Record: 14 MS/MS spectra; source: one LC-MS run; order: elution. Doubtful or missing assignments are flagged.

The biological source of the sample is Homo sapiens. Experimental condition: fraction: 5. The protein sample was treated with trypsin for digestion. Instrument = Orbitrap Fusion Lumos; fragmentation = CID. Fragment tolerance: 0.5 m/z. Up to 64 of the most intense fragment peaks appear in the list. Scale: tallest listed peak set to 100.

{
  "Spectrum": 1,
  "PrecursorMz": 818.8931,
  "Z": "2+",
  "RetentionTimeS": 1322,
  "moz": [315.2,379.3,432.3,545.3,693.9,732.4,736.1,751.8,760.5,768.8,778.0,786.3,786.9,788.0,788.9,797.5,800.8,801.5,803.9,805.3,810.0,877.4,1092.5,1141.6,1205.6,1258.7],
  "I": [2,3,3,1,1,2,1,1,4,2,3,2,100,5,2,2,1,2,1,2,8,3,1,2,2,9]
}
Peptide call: [TMT6plex]-SDISQPASQDGM[Oxidation]R
Confidence: highly likely
Could also be: none
Calculated mass: 1635.7725 Da
Mass error: -0.5 ppm
Bonds covered: 4 of 12
Species: Homo sapiens
Assigned peaks: y3 (379.3), b2 (432.3), b3 (545.3), b5 (760.5), p-H2O^2 (810.0), y8 (877.4), y11 (1205.6), b10 (1258.7)

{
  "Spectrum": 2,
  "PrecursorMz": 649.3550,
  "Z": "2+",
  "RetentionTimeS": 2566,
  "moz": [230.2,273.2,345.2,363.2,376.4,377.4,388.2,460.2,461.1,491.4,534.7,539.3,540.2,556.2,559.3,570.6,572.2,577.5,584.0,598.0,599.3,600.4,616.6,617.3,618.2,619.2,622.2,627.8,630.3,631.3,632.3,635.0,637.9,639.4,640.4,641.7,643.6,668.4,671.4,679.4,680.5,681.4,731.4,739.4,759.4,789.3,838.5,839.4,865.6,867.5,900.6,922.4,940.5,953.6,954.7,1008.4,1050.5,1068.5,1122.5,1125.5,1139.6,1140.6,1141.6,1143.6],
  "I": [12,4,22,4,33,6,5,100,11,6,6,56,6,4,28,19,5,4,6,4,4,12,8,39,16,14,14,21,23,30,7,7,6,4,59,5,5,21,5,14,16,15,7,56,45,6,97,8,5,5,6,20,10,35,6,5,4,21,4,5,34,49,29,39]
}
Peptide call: [TMT6plex]-DDVAEYK[TMT6plex]
Confidence: almost certain
Could also be: none
Calculated mass: 1296.6967 Da
Mass error: -1.0 ppm
Bonds covered: 6 of 6
Species: Homo sapiens
Assigned peaks: b1 (345.2), y1 (376.4), y1 isotope (377.4), b2 (460.2), b2 isotope (461.1), y2 (539.3), y2 isotope (540.2), b3 (559.3), b4 (630.3), p-H2O^2 (640.4), y3 (668.4), a5 (731.4), y4 (739.4), b5 (759.4), y5 (838.5), y5 isotope (839.4), b6 (922.4), y6 (953.6), y6 isotope (954.7)

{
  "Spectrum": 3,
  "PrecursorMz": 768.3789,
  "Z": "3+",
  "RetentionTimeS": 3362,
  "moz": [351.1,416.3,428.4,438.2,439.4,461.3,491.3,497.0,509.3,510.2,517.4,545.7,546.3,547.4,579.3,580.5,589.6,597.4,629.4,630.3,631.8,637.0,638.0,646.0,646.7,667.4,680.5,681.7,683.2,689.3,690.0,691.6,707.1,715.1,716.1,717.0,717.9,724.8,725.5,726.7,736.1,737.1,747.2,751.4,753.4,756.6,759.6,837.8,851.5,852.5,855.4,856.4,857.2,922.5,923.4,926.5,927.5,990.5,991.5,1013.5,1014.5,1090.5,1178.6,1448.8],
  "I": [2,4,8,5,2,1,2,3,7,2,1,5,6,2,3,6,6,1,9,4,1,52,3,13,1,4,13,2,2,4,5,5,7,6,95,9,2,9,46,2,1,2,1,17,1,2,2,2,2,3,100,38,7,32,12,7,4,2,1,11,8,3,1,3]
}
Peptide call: [TMT6plex]-AQSS[Phospho]PAAPASLSAPEPASQAR
Confidence: more likely than not
Could also be: [TMT6plex]-AQS[Phospho]SPAAPASLSAPEPASQAR - less likely
Species: Homo sapiens
Assigned peaks, taking the likeliest candidate: y8^2 (428.4), y6 (629.4), y6 isotope (630.3), b11-H2O^2 (637.0), b11^2 (646.0), b12-H2O^2 (680.5), b12^2 (689.3), y14^2 (691.6), b13-H2O^2 (716.1), b13^2 (724.8), b6-H3PO4 (753.4), b6 (851.5), y8 (855.4), y8 isotope (856.4), b7 (922.5), b7 isotope (923.4), y9 (926.5), y9 isotope (927.5), y10 (1013.5), y10 isotope (1014.5), b9 (1090.5), b13 (1448.8)

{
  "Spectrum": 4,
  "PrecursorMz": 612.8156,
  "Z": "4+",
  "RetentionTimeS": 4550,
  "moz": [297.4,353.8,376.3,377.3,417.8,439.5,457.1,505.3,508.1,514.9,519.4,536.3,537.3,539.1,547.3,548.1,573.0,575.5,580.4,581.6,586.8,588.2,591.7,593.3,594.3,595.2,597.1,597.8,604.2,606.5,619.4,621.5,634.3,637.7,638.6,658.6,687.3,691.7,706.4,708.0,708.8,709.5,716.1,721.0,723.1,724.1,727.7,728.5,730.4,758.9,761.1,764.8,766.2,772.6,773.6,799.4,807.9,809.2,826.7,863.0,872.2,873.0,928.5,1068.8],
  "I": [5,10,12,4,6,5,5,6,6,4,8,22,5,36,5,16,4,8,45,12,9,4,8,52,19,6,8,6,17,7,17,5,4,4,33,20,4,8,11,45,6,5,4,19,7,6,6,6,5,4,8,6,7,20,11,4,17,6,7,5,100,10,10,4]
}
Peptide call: [TMT6plex]-EGAREEDLDAVEAQIGC[Carbamidomethyl]K[TMT6plex]
Confidence: highly likely
Could also be: none
Calculated mass: 2447.2368 Da
Mass error: -1.4 ppm
Bonds covered: 8 of 17
Species: Homo sapiens
Assigned peaks: y4^2 (353.8), y1 (376.3), y1 isotope (377.3), y5^2 (417.8), y2-NH3 (519.4), y2 (536.3), y2 isotope (537.3), y3 (593.3), y3 isotope (594.3), b10^2 (658.6), y4 (706.4), b11^2 (708.0), b12^2 (772.6), b13^2 (807.9), b14^2 (872.2), b15^2 (928.5)

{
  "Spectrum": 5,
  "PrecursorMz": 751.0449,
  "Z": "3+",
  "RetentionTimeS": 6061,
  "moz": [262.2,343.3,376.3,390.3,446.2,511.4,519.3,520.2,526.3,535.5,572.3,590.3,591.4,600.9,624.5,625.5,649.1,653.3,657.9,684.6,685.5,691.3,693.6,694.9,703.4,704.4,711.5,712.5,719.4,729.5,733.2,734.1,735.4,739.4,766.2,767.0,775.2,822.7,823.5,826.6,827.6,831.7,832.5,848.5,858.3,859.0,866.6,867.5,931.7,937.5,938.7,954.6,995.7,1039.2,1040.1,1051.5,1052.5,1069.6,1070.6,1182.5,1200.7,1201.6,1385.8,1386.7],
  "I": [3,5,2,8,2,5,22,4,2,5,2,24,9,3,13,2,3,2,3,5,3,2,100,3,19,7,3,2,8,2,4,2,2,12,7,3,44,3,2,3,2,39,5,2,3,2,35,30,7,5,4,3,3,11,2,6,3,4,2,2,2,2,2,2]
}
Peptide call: [TMT6plex]-LPAISDQDMNAYLAEQSR
Confidence: almost certain
Could also be: none
Calculated mass: 2250.1153 Da
Mass error: -1.1 ppm
Bonds covered: 16 of 17
Species: Homo sapiens
Assigned peaks: y2 (262.2), b1 (343.3), y3 (390.3), b3 (511.4), y4 (519.3), y4 isotope (520.2), y9^2 (526.3), y5 (590.3), y5 isotope (591.4), b9^2 (600.9), b4 (624.5), b4 isotope (625.5), b10^2 (657.9), b11^2 (693.6), y6 (703.4), b5 (711.5), b12^2 (775.2), b6 (826.6), b6 isotope (827.6), b13^2 (831.7), y7 or b14^2 (866.6), b15^2 (931.7), b7 (954.6), b16^2 (995.7), b17^2 (1039.2), b8 (1069.6), b8 isotope (1070.6), b9 (1200.7), b9 isotope (1201.6), b11 (1385.8), b11 isotope (1386.7)

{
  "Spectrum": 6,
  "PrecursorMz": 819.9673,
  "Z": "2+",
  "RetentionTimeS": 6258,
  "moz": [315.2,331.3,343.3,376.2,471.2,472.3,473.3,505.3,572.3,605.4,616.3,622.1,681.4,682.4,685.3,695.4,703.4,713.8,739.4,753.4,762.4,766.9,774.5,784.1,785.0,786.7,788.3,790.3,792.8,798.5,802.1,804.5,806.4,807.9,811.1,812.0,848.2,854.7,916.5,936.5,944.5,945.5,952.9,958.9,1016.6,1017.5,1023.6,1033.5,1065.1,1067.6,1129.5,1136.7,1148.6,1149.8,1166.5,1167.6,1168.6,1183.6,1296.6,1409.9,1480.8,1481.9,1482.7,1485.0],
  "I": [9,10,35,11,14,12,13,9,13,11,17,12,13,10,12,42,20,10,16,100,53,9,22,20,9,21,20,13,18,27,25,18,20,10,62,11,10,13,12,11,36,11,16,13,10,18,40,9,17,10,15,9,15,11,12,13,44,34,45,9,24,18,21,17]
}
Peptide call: [TMT6plex]-ILC[Carbamidomethyl]SIQGFK[TMT6plex]D
Confidence: almost certain
Could also be: none
Calculated mass: 1637.9217 Da
Mass error: -1.0 ppm
Bonds covered: 7 of 9
Species: Homo sapiens
Assigned peaks: a1 (315.2), b1 (343.3), y2-H2O (473.3), b3 (616.3), b4-H2O (685.3), y4 (695.4), b4 (703.4), b9^2 (753.4), b5-H2O (798.5), y5-NH3 (806.4), p-H2O^2 (811.1), a6 (916.5), y6 (936.5), b6 (944.5), b6 isotope (945.5), y7 (1023.6), b8 (1148.6), b8 isotope (1149.8), y8 (1183.6), y9 (1296.6)

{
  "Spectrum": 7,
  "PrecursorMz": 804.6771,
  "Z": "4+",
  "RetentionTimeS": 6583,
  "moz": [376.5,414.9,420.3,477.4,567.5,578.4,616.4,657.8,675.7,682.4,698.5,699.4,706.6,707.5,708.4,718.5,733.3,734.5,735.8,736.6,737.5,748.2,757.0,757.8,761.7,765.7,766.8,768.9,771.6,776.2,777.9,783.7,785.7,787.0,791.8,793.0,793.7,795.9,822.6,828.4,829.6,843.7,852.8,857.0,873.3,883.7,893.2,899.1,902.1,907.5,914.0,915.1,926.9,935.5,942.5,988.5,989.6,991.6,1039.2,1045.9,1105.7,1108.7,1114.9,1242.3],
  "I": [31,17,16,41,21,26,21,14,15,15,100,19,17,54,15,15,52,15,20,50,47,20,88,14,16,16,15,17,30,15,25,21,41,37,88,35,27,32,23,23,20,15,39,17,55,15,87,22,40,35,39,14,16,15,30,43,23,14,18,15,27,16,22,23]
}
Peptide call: [TMT6plex]-TTPSATSLPQTVVMTS[Phospho]PVTLTSQTTK[TMT6plex]
Confidence: more likely than not
Could also be: none
Assigned peaks: y1 (376.5), y2 (477.4), y3 (578.4), b4 (616.4), y4 (706.6), y11^2 (736.6), b13^2 (757.0), y12^2 (787.0), b14^2 (822.6), y13^2 (852.8), b15^2 (873.3), y14^2 (902.1), b16-H3PO4^2 (907.5), b8 (988.5), b8 isotope (989.6), y8 (1108.7), y18^2 (1114.9)

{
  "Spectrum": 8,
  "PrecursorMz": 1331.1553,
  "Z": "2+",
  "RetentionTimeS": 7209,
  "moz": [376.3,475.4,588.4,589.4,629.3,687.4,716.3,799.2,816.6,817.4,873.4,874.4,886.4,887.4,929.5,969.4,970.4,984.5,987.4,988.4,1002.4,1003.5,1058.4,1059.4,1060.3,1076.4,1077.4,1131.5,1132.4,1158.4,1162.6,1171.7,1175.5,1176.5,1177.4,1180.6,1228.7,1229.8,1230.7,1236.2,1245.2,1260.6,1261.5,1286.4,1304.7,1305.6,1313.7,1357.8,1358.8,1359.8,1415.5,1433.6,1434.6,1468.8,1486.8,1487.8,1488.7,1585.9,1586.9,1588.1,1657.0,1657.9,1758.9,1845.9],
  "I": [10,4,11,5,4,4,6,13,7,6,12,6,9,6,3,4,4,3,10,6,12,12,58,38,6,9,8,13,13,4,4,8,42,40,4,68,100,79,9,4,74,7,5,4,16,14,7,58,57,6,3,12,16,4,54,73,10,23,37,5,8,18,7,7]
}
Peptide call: [Acetyl]-MEPNDSTSTAVEEPDSLEVLVK[TMT6plex]
Confidence: almost certain
Could also be: none
Calculated mass: 2660.2941 Da
Mass error: +0.7 ppm
Bonds covered: 14 of 21
Species: Homo sapiens
Assigned peaks: y1 (376.3), y2 (475.4), y3 (588.4), y3 isotope (589.4), b5 (629.3), y4 (687.4), b6 (716.3), b7-H2O (799.2), y5 (816.6), b8-H2O (886.4), y6 (929.5), b9-H2O (987.4), b10-H2O (1058.4), b10-H2O isotope (1059.4), b10 (1076.4), b11-NH3 (1158.4), b11 (1175.5), b11 isotope (1176.5), y20^2 (1180.6), y9 (1228.7), y9 isotope (1229.8), b12-H2O (1286.4), b12 (1304.7), b12 isotope (1305.6), y10 (1357.8), y10 isotope (1358.8), b13-H2O (1415.5), b13 (1433.6), y11-H2O (1468.8), y11 (1486.8), y12 (1585.9), y13 (1657.0), b17 (1845.9)

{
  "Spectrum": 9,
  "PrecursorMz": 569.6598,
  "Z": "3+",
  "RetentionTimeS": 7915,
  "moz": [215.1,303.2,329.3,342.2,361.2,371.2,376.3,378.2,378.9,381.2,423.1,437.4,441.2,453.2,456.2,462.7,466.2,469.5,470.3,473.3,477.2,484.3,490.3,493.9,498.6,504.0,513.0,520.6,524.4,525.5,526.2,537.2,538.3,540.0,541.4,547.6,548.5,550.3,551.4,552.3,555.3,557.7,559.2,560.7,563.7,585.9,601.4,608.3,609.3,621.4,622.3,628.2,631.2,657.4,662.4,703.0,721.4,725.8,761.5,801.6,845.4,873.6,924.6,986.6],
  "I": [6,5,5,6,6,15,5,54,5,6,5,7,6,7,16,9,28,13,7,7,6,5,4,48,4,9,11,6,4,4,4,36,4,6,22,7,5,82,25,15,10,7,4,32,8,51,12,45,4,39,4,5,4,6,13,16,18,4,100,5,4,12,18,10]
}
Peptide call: [TMT6plex]-NSLLTDIIAAYQR
Confidence: highly likely
Could also be: none
Calculated mass: 1705.9566 Da
Mass error: +0.6 ppm
Bonds covered: 7 of 12
Species: Homo sapiens
Assigned peaks: y2 (303.2), y6^2 (361.2), b6^2 (437.4), y3 (466.2), b7^2 (493.9), y4 (537.2), y4 isotope (538.3), b8-H2O^2 (541.4), b8^2 (550.3), b9^2 (585.9), y5 (608.3), y5 isotope (609.3), b10^2 (621.4), b4 (657.4), b11^2 (703.0), y6 (721.4), b6 (873.6), b7 (986.6)

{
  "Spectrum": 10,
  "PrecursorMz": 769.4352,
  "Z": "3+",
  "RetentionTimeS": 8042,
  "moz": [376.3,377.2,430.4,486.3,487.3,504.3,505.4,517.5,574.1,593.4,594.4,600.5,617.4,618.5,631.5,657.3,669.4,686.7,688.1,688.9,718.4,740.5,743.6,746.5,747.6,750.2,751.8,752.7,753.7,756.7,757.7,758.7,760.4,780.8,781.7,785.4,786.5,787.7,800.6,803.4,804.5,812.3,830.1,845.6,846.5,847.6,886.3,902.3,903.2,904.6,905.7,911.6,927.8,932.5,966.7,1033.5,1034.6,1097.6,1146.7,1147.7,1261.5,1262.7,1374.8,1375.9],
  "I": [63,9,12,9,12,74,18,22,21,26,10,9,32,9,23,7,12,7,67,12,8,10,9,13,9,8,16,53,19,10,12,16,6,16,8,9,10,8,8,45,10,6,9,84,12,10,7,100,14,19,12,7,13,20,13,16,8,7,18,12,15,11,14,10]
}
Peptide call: [TMT6plex]-SIYPTLEIDIEGELQK[TMT6plex]
Confidence: almost certain
Could also be: none
Calculated mass: 2305.2823 Da
Mass error: +0.6 ppm
Bonds covered: 13 of 15
Species: Homo sapiens
Assigned peaks: y1 (376.3), y1 isotope (377.2), b2 (430.4), y2-H2O (486.3), y2-NH3 (487.3), y2 (504.3), y2 isotope (505.4), b8^2 (574.1), b3 (593.4), b3 isotope (594.4), y3 (617.4), y3 isotope (618.5), b9^2 (631.5), b10^2 (688.1), b11-H2O^2 (743.6), y4 (746.5), b11^2 (752.7), y11^2 (758.7), b12^2 (780.8), y5-NH3 (786.5), y5 (803.4), y5 isotope (804.5), b13^2 (845.6), b14^2 (902.3), b6 (904.6), b6 isotope (905.7), y6 (932.5), b7 (1033.5), b7 isotope (1034.6), b8 (1146.7), b8 isotope (1147.7), b9 (1261.5), b9 isotope (1262.7), b10 (1374.8), b10 isotope (1375.9)

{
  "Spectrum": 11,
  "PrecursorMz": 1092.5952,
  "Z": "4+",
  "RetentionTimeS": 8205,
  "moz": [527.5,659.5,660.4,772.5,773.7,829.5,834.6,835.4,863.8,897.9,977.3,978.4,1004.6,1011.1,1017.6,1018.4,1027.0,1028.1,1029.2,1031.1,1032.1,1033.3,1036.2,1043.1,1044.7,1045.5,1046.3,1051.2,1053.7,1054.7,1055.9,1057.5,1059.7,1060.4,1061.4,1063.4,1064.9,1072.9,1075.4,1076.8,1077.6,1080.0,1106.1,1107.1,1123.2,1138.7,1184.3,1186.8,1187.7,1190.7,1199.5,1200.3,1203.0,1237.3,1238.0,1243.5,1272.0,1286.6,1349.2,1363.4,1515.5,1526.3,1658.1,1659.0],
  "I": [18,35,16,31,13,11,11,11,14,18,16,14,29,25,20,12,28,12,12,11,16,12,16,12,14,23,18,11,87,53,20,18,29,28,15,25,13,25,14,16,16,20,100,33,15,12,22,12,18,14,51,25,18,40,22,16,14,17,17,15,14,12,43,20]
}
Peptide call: [TMT6plex]-EDLYLEPQVGHDPAGPAASPVLADGLSVSQAPAILPVSK[TMT6plex]
Confidence: highly likely
Could also be: none
Calculated mass: 4366.3466 Da
Mass error: +1.2 ppm
Bonds covered: 5 of 38
Species: Homo sapiens
Assigned peaks: y8^2 (527.5), y4 (659.5), y4 isotope (660.4), y5 (772.5), y5 isotope (773.7), a5 (835.4), y31^3 (1051.2), y8 (1053.7), y8 isotope (1054.7), b19-H2O^2 (1080.0), b8-H2O (1199.5), b8-H2O isotope (1200.3), y30^2 (1526.3), b31^2 (1658.1)

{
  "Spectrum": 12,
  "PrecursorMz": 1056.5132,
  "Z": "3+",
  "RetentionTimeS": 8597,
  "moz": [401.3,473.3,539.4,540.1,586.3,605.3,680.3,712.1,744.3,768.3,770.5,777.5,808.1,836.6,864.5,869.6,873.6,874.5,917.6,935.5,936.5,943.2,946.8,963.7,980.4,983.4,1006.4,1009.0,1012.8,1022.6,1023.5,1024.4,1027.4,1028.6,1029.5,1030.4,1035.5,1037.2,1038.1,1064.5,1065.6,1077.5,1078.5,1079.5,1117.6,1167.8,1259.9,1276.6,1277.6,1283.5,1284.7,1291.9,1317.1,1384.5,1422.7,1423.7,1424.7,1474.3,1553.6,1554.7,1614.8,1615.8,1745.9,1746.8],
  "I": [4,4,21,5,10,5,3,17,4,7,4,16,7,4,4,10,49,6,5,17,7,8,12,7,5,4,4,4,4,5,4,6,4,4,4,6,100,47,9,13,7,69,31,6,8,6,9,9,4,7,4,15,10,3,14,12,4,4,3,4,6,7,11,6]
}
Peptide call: [TMT6plex]-YLGDASVEPDPLQMPTFPPDYGFPER
Confidence: highly likely
Could also be: none
Calculated mass: 3166.5160 Da
Mass error: +0.5 ppm
Bonds covered: 11 of 25
Species: Homo sapiens
Assigned peaks: y3 (401.3), y9^2 (539.4), y5 (605.3), y12^2 (712.1), y6 (768.3), y13^2 (777.5), b13^2 (808.1), b6 (836.6), b14-H2O^2 (864.5), b14^2 (873.6), b7 (935.5), b7 isotope (936.5), y16^2 (946.8), y8 (980.4), b17-H2O^2 (1037.2), b8 (1064.5), b8 isotope (1065.6), y9 (1077.5), y9 isotope (1078.5), b10 (1276.6), b10 isotope (1277.6), y12 (1422.7), y12 isotope (1423.7), y13 (1553.6), y13 isotope (1554.7), b13 (1614.8), b13 isotope (1615.8), b14 (1745.9), b14 isotope (1746.8)

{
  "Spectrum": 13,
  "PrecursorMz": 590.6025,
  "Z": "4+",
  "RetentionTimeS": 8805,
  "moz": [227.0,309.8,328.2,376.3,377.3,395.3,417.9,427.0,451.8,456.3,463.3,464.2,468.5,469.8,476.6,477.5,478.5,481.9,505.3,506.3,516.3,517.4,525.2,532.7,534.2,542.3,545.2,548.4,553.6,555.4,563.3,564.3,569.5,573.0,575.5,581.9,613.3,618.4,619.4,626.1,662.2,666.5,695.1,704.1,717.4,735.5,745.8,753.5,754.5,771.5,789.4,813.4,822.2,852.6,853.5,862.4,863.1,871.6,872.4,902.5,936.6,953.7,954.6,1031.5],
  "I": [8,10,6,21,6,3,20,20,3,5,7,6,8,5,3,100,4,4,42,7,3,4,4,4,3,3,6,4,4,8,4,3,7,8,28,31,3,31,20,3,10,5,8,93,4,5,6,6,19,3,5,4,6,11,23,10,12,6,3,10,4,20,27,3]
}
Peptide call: [TMT6plex]-LLPLSVTPEAFSGTVIEK[TMT6plex]
Confidence: almost certain
Could also be: none
Calculated mass: 2358.3816 Da
Mass error: -0.3 ppm
Bonds covered: 10 of 17
Species: Homo sapiens
Assigned peaks: y3^2 (309.8), y1 (376.3), y1 isotope (377.3), b6^2 (427.0), b2 (456.3), b7^2 (477.5), y2 (505.3), y2 isotope (506.3), y3 (618.4), b4 (666.5), y11^2 (704.1), y4 (717.4), b5-H2O (735.5), b5 (753.5), y12^2 (754.5), b13^2 (771.5), b6 (852.6), b15^2 (871.6), b7 (953.7)

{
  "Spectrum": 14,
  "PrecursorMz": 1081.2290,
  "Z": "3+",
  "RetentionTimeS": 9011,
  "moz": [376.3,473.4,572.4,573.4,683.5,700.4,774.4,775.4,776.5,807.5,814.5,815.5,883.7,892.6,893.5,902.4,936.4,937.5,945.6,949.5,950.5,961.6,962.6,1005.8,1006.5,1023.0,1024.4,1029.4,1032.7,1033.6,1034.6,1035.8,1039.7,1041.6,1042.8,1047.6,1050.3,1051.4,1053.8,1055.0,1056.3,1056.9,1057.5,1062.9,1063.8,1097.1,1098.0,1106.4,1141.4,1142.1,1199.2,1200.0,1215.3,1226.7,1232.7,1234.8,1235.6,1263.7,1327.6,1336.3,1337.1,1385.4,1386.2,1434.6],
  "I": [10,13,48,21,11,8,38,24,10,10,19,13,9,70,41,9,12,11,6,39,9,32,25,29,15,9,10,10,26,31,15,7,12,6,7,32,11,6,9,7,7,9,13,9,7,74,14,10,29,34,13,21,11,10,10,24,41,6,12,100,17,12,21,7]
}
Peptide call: [TMT6plex]-DTTFLESDC[Carbamidomethyl]DEQLLITVAFNQPVK[TMT6plex]
Confidence: highly likely
Could also be: none
Calculated mass: 3240.6630 Da
Mass error: +0.7 ppm
Bonds covered: 11 of 23
Species: Homo sapiens
Assigned peaks: y1 (376.3), y3 (572.4), y3 isotope (573.4), y4-NH3 (683.5), y4 (700.4), b5 (807.5), y5 (814.5), y5 isotope (815.5), b13-H2O^2 (883.7), b13^2 (892.6), b6 (936.4), y6 (961.6), y6 isotope (962.6), b15^2 (1005.8), y7 (1032.7), b16^2 (1056.3), b18^2 (1141.4), y9 (1232.7)